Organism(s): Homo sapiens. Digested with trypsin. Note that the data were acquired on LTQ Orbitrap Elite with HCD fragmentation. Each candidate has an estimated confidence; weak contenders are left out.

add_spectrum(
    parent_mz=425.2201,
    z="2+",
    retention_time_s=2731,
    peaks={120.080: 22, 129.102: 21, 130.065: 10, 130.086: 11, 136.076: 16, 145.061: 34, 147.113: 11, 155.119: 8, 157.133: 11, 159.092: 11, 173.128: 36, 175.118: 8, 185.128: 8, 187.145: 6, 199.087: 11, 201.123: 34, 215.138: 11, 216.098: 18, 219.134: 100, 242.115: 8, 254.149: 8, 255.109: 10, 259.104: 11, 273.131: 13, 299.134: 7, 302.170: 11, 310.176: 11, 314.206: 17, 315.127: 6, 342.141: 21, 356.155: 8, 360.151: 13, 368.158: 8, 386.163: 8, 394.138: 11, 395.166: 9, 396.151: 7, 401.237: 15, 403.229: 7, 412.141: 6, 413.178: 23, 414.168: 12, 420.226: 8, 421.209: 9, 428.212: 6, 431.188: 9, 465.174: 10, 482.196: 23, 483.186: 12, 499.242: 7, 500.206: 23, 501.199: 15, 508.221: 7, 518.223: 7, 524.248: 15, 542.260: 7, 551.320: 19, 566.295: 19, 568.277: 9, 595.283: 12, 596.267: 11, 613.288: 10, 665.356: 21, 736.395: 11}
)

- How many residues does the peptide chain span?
  Its length is 9 residues.

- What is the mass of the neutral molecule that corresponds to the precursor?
  848.426 Da, from (m/z − 1.00728) × 2.

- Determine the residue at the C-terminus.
  Valine (V)

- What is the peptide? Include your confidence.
  SGNTASLTV, probability 99%

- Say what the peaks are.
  {"b2": 145.061, "y2-18": 201.123, "y2": 219.134, "b3": 259.104, "int(SLT)": 302.170, "y3-18": 314.206, "b4-18": 342.141, "b4": 360.151, "y4-18": 401.237, "b5-18": 413.178, "b5": 431.188, "b6-18": 500.206, "b6-17": 501.199, "b6": 518.223, "b7-18": 613.288}

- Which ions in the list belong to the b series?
  b2, b3, b4, b5 and b6.